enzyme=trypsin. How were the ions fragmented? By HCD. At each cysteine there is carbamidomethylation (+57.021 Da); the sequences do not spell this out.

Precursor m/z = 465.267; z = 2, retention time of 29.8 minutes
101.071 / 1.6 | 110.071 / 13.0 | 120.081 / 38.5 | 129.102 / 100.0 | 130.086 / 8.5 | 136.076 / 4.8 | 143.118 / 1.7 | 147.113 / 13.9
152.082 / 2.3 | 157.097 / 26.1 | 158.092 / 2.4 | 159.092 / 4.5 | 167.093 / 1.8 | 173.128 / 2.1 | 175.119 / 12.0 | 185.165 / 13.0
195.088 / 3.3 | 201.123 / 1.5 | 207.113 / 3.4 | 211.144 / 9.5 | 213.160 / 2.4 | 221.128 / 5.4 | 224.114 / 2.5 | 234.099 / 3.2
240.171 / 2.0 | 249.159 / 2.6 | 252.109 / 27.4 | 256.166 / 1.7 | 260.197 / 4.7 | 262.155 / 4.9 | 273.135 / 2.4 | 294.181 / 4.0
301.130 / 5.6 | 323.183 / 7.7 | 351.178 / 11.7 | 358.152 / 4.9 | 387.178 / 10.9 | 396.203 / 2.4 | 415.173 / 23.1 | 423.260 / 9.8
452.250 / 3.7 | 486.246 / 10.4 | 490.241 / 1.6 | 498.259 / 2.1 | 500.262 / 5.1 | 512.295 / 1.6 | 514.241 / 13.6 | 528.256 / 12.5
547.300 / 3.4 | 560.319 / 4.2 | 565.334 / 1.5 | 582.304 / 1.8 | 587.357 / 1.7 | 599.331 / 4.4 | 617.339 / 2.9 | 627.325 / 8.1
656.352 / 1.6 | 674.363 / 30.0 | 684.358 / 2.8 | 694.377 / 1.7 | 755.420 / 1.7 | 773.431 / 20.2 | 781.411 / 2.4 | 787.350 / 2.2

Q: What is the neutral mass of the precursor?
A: Applying (m/z − 1.00728) × 2 yields 928.519 Da.

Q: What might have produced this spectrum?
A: {"[Carbamyl]-IVGGHYLK": "99%"}

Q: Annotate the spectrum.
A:
  147.113 y1
  260.197 y2
  423.260 y3
  560.319 y4
  617.339 y5
  674.363 y6
  773.431 y7
  157.097 b1
  256.166 b2
  130.086 y1-NH3
  129.102 a1
  167.093 int GH-CO
  195.088 int GH
  252.109 int GGH
  273.135 int HY-CO
  301.130 int HY
  351.178 int VGGH
  358.152 int GHY
  415.173 int GGHY
  110.071 imm(H)
  136.076 imm(Y)

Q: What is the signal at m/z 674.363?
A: Ion y6 is the peak at m/z 674.363: the last 6 residues (GGHYLK), charge 1+.